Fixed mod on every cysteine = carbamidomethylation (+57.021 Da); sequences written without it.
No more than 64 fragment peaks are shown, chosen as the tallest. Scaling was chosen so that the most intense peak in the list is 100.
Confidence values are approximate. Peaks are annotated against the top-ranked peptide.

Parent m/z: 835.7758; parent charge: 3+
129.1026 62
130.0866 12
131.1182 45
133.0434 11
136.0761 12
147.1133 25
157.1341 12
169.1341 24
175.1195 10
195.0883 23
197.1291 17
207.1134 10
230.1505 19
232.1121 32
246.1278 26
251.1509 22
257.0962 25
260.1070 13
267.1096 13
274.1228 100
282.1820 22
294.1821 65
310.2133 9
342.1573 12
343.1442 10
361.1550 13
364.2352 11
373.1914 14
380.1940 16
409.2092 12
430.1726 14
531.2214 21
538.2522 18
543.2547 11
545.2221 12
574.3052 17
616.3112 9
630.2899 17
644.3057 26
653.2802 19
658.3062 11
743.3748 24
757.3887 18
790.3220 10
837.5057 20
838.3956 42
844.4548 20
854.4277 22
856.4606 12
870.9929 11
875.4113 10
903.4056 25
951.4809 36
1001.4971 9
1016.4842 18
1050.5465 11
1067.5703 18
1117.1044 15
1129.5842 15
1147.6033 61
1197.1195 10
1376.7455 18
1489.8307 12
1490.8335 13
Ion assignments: 147.1133 -> y1 +K | 294.1821 -> y2 +F | 409.2092 -> y3 +D | 538.2522 -> y4 +E | 653.2802 -> y5 +D | 838.3956 -> y7 +GK | 951.4809 -> y8 +L | 1050.5465 -> y9 +V | 1147.6033 -> y10 +P | 574.3052 -> y10^2+ | 1376.7455 -> y12 +TK | 1489.8307 -> y13 +I | 274.1228 -> b2 +IC | 373.1914 -> b3 +V | 903.4056 -> b7 | 1016.4842 -> b8 +L | 1129.5842 -> b9 +I | 129.1026 -> y1-18 | 130.0866 -> y1-17 | 246.1278 -> a2 | 875.4113 -> a7 | 169.1341 -> internal PV-28 | 197.1291 -> internal PV | 230.1505 -> internal TK | 232.1121 -> internal CV-28 | 251.1509 -> internal HL | 260.1070 -> internal CV | 267.1096 -> internal EH | 310.2133 -> internal PVL | 343.1442 -> internal CVT-18 | 361.1550 -> internal CVT | 364.2352 -> internal HLI | 380.1940 -> internal EHL | 430.1726 -> internal YEH | 531.2214 -> internal TYEH | 543.2547 -> internal YEHL | 133.0434 -> Imm-C(cam) | 136.0761 -> Imm-Y | 1490.8335 -> y13 isotope
Hits:
1) ICVTYEHLITKPVLGKDEDFK (99%)
Formula: C114H181N27O34S | Precursor mass error: +2.8 ppm | Matched intensity: 68% | Precursor neutral mass: 2504.306 Da

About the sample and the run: The sample was prepared from Homo sapiens. Experimental condition: clinical group: histologically normal; time: fetal; material: liver; extract: basic reversed-phase peptide fractionation; method: basic reversed-phase fractionation, LTQ Orbitrap Elite; fraction: 19. The experiment used HCD for fragmentation.